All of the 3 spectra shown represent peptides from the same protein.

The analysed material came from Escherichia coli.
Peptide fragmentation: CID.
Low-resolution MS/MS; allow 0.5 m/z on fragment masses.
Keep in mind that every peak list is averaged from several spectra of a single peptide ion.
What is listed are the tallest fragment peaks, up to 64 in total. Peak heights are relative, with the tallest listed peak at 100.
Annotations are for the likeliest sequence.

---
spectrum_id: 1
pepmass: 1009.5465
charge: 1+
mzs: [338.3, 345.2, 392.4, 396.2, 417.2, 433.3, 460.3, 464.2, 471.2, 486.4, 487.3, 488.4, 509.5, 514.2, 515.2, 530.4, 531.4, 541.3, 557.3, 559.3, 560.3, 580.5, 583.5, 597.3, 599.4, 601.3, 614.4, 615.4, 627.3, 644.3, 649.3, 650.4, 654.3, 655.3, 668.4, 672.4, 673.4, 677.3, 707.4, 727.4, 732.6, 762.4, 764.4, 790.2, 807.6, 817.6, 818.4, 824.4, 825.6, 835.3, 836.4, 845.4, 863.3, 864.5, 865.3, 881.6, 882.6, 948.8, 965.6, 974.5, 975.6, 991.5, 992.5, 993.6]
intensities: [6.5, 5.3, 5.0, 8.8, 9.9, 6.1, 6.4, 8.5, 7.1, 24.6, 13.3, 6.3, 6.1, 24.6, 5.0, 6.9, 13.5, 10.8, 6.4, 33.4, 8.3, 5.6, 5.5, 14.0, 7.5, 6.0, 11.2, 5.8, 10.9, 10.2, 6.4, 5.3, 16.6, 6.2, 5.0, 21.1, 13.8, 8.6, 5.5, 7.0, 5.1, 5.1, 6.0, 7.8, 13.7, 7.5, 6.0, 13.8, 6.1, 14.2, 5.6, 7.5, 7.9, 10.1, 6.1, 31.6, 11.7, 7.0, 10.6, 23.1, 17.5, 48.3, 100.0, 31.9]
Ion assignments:
  396.2 b5
  531.4 a6
  541.3 b6-18
  559.3 b6
  560.3 b6 iso1
  614.4 y4
  615.4 y4 iso1
  644.3 a7
  654.3 b7-18
  655.3 b7-18 iso1
  672.4 b7
  807.6 a8 or y6-17
  824.4 y6
  825.6 y6 iso1
  835.3 b8
  836.4 b8 iso1
  864.5 y7-17
  881.6 y7
  882.6 y7 iso1
  991.5 parent-18
  992.5 parent-17
Potential peptides:
* AGGPLYLYR | almost certain

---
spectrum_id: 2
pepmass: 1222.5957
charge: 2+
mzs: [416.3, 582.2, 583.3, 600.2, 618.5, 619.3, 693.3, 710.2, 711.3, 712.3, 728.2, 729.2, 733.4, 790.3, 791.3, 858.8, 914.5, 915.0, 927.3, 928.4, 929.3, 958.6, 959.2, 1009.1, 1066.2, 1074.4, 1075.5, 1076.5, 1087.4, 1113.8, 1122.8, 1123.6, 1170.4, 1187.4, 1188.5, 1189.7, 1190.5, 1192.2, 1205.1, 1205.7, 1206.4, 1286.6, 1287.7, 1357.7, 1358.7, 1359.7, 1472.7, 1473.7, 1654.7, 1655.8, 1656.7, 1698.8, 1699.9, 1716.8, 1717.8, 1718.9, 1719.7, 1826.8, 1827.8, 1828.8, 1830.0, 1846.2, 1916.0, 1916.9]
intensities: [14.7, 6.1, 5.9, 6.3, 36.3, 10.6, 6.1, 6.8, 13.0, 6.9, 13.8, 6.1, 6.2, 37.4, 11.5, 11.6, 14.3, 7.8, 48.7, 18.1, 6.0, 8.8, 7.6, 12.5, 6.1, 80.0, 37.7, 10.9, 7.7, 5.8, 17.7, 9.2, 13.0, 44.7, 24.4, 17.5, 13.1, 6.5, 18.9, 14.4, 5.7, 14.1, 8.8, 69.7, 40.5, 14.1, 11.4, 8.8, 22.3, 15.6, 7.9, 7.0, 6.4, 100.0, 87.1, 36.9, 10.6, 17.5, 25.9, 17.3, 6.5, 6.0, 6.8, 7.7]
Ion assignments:
  416.3 y3
  582.2 b6-18
  618.5 y5
  710.2 b7-18
  711.3 b7-17
  712.3 b7-17 iso1
  728.2 b7
  729.2 b7 iso1
  733.4 y6
  790.3 y7
  791.3 y7 iso1
  858.8 y15(2+)
  927.3 y8
  928.4 y8 iso1
  958.6 y17(2+)
  1009.1 y18(2+)
  1074.4 y9
  1075.5 y9 iso1
  1087.4 b10
  1122.8 y20(2+)
  1170.4 y10-17
  1187.4 y10
  1188.5 y10 iso1
  1286.6 y11
  1287.7 y11 iso1
  1357.7 y12
  1358.7 y12 iso1
  1472.7 y13
  1473.7 y13 iso1
  1654.7 b15
  1655.8 b15 iso1
  1698.8 y15-18
  1699.9 y15-18 iso1
  1716.8 y15
  1717.8 y15 iso1
  1826.8 b17
  1827.8 y16-17
  1828.8 y16-17 iso1
  1916.0 y17
  1916.9 y17 iso1
Potential peptides:
* AENITAQPFDAVIFHGDSDQLR | almost certain

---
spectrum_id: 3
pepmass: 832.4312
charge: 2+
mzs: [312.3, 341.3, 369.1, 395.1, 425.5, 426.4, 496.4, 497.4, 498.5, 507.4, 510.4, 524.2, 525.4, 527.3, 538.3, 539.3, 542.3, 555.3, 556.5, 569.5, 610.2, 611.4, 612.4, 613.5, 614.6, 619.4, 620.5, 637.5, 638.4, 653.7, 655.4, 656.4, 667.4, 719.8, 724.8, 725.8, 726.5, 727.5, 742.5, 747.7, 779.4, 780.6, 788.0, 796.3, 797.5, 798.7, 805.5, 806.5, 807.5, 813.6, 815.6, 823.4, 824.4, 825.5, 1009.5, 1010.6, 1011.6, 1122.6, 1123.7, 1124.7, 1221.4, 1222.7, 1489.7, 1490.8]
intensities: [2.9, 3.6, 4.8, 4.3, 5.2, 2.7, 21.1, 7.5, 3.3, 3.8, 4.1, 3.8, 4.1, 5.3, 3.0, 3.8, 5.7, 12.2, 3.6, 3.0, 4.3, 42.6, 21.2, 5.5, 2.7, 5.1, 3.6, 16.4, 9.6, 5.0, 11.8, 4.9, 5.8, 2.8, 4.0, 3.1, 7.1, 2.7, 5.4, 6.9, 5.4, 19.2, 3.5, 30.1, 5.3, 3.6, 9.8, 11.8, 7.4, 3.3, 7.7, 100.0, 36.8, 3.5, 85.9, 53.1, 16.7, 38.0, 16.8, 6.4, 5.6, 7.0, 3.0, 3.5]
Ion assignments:
  312.3 y2
  496.4 y4
  497.4 y4 iso1
  525.4 b6-17
  542.3 b6
  611.4 y5
  612.4 y5 iso1
  637.5 b7-18
  655.4 b7
  656.4 b7 iso1
  726.5 y6
  727.5 y6 iso1
  805.5 y7-18
  806.5 y7-17
  807.5 y7-17 iso1
  823.4 y7
  824.4 y7 iso1
  1009.5 y8
  1010.6 y8 iso1
  1122.6 y9
  1123.7 y9 iso1
  1222.7 b12-17
  1489.7 b14
Potential peptides:
* AVGSQVLWPDDALHR | almost certain

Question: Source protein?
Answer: Bifunctional protein PutA (putA, P09546).

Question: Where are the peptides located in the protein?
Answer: AGGPLYLYR (1100-1108), AVGSQVLWPDDALHR (1212-1226), AENITAQPFDAVIFHGDSDQLR (1245-1266).

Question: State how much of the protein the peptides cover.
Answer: 3% coverage, from 46 of 1320 residues.